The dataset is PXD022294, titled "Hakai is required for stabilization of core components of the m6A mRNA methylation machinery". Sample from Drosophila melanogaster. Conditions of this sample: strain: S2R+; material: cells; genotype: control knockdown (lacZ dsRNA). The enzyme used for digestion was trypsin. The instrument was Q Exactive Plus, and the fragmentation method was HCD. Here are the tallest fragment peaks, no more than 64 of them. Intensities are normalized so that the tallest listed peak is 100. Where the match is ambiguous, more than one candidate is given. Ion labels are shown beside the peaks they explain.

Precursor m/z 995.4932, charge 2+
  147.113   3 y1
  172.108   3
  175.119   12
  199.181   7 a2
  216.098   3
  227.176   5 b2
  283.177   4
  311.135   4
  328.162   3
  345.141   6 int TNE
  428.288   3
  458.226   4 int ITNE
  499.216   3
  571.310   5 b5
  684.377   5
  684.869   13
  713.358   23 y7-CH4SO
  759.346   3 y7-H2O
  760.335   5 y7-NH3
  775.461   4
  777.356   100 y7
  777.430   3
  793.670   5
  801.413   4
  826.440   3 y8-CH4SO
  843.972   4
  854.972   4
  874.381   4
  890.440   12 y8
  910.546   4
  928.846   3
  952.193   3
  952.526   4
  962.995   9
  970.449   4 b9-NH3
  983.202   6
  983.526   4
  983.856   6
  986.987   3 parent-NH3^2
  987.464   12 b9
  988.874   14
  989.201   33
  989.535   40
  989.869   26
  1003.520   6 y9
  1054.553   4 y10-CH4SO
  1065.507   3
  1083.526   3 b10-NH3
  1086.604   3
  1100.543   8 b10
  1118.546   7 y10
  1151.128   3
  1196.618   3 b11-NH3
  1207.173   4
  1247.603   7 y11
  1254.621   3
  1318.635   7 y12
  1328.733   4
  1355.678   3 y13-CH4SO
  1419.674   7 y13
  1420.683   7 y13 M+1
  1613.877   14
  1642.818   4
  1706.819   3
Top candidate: LITNETAEDLIPNNSM[+15.9949]AK - 0.99
Modifications: oxidation on M16
Theoretical neutral mass: 1988.9725 Da
Intensity explained: 48%
Bonds covered: 9 of 17
Protein match: GH15225p (Ulp1, Q9VWK5)
Residues: 917-934
Taxon: Drosophila melanogaster
Precursor neutral mass: 1988.972 Da